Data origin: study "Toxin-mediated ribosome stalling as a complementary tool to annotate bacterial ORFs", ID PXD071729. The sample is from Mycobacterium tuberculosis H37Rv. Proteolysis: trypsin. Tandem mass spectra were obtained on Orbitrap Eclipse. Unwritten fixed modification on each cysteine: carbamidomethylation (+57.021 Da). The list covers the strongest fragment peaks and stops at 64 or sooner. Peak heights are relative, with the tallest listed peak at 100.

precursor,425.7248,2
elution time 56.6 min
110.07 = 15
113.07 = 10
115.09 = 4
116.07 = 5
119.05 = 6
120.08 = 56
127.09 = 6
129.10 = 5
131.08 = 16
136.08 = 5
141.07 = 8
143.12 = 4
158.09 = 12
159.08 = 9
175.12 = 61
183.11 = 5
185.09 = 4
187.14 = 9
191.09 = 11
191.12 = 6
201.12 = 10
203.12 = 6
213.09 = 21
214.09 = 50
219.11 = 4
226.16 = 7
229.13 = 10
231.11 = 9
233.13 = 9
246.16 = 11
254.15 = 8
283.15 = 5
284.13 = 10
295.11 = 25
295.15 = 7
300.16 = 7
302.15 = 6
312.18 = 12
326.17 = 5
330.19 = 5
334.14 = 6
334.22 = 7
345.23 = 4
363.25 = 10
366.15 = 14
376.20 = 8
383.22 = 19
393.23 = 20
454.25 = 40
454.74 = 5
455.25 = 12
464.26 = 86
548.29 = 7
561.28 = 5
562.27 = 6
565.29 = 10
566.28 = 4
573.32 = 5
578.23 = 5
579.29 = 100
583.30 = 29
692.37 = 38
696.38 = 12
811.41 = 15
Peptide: GTLDAFAR - confident, 99%
Modifications: none | Theoretical neutral mass: 849.4345 Da | Share of listed intensity explained: 50% | Species: Mycobacterium tuberculosis
Assignments: 579.29 y5+, 464.26 y4+, 175.12 y1+, 120.08 immonium F, 692.37 y6+, 393.23 y3+, 131.08 a2+, 158.09 y1-NH3+, 246.16 y2+, 229.13 y2-NH3+, 159.08 b2+, 141.07 b2-H2O+, 254.15 b3-H2O+, 376.20 y3-NH3+, 300.16 internal-LDA, 334.14 internal-DAF, 562.27 y5-NH3+, 191.12 internal-AF-CO, 561.28 y5-H2O+, 219.11 internal-AF